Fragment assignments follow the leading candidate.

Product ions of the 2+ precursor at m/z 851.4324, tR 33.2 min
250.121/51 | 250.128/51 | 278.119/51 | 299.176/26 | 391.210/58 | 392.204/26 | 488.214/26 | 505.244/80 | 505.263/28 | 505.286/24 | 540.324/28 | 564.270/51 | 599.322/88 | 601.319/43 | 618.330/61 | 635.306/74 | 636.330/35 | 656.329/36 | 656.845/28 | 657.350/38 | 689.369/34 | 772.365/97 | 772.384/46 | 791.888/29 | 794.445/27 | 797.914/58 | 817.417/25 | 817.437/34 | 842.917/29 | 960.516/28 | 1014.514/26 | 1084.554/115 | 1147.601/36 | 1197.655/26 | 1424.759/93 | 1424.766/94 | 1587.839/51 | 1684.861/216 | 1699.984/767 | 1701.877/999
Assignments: 564.270 y5, 635.306 y6 +A, 772.365 y7 +H, 1084.554 y10 +AQI, 1197.655 y11 +L, 599.322 y11++, 656.329 y12++ +N, 1424.759 y13 +I, 1587.839 y14 +Y, 278.119 b2 +NY, 505.244 b4 +IN, 618.330 b5 +L, 689.369 b6 +A, 817.417 b7 +Q, 488.214 b4-NH3, 250.121 a2, 842.917 prec-NH3++, 1701.877 prec, 299.176 NLA internal
Putative peptide: NYINLAQIHASENSK
How sure: very strong
Calculated mass: 1700.8482 Da
Precursor mass error: +1.2 ppm
Cleavages seen: 10 of 14
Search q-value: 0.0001
Protein: Gamma carbonic anhydrase 2, mitochondrial (GAMMACA2, Q9C6B3)
Species: Arabidopsis thaliana
Neutral mass: 1700.850 Da

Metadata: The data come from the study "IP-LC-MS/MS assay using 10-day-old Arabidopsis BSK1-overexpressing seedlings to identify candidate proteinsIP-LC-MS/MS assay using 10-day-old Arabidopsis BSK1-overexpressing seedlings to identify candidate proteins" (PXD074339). Species sampled: Arabidopsis thaliana. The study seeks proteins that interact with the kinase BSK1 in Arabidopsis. Sample details: material: seedlings; time: 10 days; extract: anti-GFP immunoprecipitation. Cleavage enzyme: trypsin. How were the spectra acquired? On timsTOF Pro, using CID.